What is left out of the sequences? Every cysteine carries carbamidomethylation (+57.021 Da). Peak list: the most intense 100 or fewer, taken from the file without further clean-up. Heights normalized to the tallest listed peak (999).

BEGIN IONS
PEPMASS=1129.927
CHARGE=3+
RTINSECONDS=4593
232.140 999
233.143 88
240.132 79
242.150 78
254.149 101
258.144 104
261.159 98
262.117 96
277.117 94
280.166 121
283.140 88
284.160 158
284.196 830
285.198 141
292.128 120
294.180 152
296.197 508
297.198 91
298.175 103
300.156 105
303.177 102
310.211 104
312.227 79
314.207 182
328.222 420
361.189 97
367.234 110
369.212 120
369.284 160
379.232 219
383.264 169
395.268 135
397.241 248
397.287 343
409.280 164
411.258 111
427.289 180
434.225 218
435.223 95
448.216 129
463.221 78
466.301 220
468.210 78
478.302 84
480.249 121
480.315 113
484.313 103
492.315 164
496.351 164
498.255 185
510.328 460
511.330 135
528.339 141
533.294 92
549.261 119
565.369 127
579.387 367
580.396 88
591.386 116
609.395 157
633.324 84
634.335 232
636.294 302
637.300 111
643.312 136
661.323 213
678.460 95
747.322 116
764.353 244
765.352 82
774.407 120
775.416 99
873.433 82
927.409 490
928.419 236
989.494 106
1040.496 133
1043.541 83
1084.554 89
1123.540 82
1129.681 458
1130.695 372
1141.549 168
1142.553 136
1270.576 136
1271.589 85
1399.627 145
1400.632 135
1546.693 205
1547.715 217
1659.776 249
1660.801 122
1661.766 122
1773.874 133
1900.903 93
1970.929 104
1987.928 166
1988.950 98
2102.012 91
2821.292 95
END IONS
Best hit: TLLVTVPTLGEYISGAILFEETLYQSTTDGR
Conf.: confident, 99%
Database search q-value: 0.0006
Observed mass: 3386.759 Da
Marked peaks:
232.140  y2
233.143  y2 M+1
240.132  int. ISG-H2O
242.150  int. GAI
258.144  int. ISG
280.166  int. TVP-H2O
296.197  int. LVT-H2O
297.198  int. LVT-H2O M+1
298.175  int. TVP
300.156  int. LGE
310.211  b3-H2O
314.207  int. LVT
328.222  b3
369.212  int. PTLG
397.241  int. VTVP
409.280  b4-H2O
411.258  int. VPTL
427.289  b4
448.216  y4
498.255  int. PTLGE
510.328  b5-H2O
511.330  b5-H2O M+1
528.339  b5
549.261  y5
609.395  b6-H2O
636.294  y6
637.300  y6 M+1
747.322  y7-NH3
764.353  y7
765.352  y7 M+1
927.409  y8
928.419  y8 M+1
1040.496  y9
1123.540  y10-H2O
1141.549  y10
1142.553  y10 M+1
1270.576  y11
1271.589  y11 M+1
1399.627  y12
1400.632  y12 M+1
1546.693  y13
1659.776  y14
1900.903  y17
1970.929  y18-NH3
1987.928  y18

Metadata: Enzyme: trypsin. Ion dissociation was performed by HCD.